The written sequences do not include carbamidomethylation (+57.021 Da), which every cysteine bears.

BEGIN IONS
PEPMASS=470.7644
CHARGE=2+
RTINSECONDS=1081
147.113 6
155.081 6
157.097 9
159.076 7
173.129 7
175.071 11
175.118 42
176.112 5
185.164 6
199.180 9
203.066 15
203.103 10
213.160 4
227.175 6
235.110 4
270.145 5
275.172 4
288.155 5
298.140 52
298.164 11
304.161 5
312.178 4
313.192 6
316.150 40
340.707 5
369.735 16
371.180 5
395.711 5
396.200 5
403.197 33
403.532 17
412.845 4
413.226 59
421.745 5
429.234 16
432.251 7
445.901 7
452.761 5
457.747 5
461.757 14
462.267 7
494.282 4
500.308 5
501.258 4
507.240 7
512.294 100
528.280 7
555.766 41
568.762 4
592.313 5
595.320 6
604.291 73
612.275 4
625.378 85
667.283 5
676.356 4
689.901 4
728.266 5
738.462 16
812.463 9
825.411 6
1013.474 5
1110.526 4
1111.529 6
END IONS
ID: DSLLVTHR
Assignment confidence: confident, 99%
Mods: none
Formula: C40H69N13O13
Monoisotopic mass: 939.5138 Da
Precursor mass error: +0.5 ppm
Intensity explained: 57%
Bonds covered: 6 of 7
Protein match: DNA-directed RNA polymerase II RPB3 (POLR2C, A0A125YK37)
Location: 253-260
Taxon: Toxoplasma gondii
Precursor neutral mass: 939.514 Da
Explained peaks:
- 175.118: y1
- 312.178: y2
- 413.226: y3
- 512.294: y4
- 625.378: y5
- 313.192: y5^2
- 738.462: y6
- 369.735: y6^2
- 203.066: b2
- 316.150: b3
- 429.234: b4
- 396.200: y3-17
- 494.282: y4-18
- 298.140: b3-18
- 175.071: a2
- 288.155: a3
- 461.757: prec-18^2
- 185.164: internal LV-28
- 199.180: internal LL-28
- 213.160: internal LV
- 227.175: internal LL

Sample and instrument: Organism of origin: Toxoplasma gondii ME49. Biotinylated proteins enriched on streptavidin magnetic beads, separated by SDS-PAGE, in-gel reduced, alkylated and trypsin-digested; peptides analysed by LC-MS/MS on Orbitrap Astral and Orbitrap Eclipse. Protein digestion was performed with trypsin.